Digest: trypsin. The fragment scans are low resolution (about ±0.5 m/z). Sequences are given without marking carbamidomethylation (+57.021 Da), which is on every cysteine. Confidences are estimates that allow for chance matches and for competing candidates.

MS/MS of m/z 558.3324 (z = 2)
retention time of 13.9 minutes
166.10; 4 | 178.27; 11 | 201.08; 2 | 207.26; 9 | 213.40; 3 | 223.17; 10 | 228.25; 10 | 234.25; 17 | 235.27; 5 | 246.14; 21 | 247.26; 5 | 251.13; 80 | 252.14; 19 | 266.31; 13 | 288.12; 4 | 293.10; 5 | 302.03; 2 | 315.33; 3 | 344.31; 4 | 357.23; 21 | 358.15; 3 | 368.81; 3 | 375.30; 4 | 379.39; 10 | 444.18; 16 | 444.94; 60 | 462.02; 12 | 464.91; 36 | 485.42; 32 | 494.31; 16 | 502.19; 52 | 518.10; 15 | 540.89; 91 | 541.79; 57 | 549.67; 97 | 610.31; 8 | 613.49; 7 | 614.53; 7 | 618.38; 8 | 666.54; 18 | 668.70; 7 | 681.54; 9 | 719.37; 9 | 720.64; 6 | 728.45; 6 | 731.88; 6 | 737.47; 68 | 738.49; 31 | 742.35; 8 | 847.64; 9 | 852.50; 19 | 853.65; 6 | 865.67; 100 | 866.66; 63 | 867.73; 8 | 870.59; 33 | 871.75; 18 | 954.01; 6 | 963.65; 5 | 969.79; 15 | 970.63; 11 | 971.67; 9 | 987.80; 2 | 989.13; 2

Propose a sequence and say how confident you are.
LHKAYKEVK (0.99)

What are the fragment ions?
223.17 a2, 228.25 y2-H2O, 246.14 y2, 251.13 b2, 357.23 y3-H2O, 358.15 y3-H2O isotope, 375.30 y3, 379.39 b3, 502.19 y8²⁺, 549.67 precursor-H2O²⁺, 613.49 b5, 666.54 y5, 737.47 y6, 738.49 y6 isotope, 847.64 y7-H2O, 852.50 b7-H2O, 865.67 y7, 866.66 y7 isotope, 870.59 b7, 871.75 b7 isotope, 969.79 b8, 970.63 b8 isotope